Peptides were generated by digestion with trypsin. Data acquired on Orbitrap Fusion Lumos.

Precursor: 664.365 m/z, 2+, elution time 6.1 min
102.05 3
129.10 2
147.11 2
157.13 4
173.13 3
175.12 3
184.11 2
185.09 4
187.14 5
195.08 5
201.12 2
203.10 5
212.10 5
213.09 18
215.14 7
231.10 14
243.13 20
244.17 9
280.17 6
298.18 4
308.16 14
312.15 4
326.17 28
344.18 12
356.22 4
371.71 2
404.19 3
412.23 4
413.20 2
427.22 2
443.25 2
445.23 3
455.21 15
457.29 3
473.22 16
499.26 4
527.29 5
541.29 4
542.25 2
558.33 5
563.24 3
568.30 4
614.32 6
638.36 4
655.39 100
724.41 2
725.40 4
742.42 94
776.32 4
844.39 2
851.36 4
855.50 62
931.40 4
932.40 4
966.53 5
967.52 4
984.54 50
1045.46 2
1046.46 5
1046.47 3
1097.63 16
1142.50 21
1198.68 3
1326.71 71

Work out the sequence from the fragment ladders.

Precursor m/z 664.365, charge 2+, neutral mass 1326.715 Da.

The y ions, taken from the C-terminus, build up from water plus a proton (19.018):
y1 147.11: +128.09 = K
y2 244.17: +97.06 = P
y4 457.29: +213.12 = possibly G + R, or N + V
y5 558.33: +101.04 = T
y6 655.39: +97.06 = P
y7 742.42: +87.03 = S
y8 855.50: +113.08 = L/I
y9 984.54: +129.04 = E
y10 1097.63: +113.09 = L/I
y11 1198.68: +101.05 = T
Remainder from the last y ion to MH+: 129.04 = E

b ladder, starting at 1.007 for a proton, read from the N-terminus:
b2 231.10: +230.09 = possibly E + T, or M + V
b3 344.18: +113.08 = L/I
b4 473.22: +129.04 = E

These steps get as far as ETLELSPT(213.12 Da)PK, leaving the gaps open. L stands for leucine or isoleucine, which have the same mass.

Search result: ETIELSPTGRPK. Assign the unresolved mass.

213.12 = GR (calculated 213.123)
The peptide's calculated mass is 1326.714 Da.

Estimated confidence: high
Matched peaks:
102.05 → a1
129.10 → y1-H2O
147.11 → y1
173.13 → internal-LS-CO
185.09 → internal-SP
187.14 → internal-TI-CO
201.12 → internal-LS
203.10 → a2
213.09 → b2-H2O
215.14 → internal-TI
231.10 → b2
243.13 → internal-IE
244.17 → y2
280.17 → internal-LSP-H2O
298.18 → internal-LSP
326.17 → b3-H2O
344.18 → b3
356.22 → internal-IEL
371.71 → y7++
412.23 → internal-PTGR
427.22 → internal-ELSP
443.25 → internal-IELS
445.23 → a4
455.21 → b4-H2O
457.29 → y4
473.22 → b4
558.33 → y5
568.30 → b5-H2O
638.36 → y6-NH3
655.39 → y6
724.41 → y7-H2O
742.42 → y7
855.50 → y8
966.53 → y9-H2O
967.52 → y9-NH3
984.54 → y9
1097.63 → y10
1198.68 → y11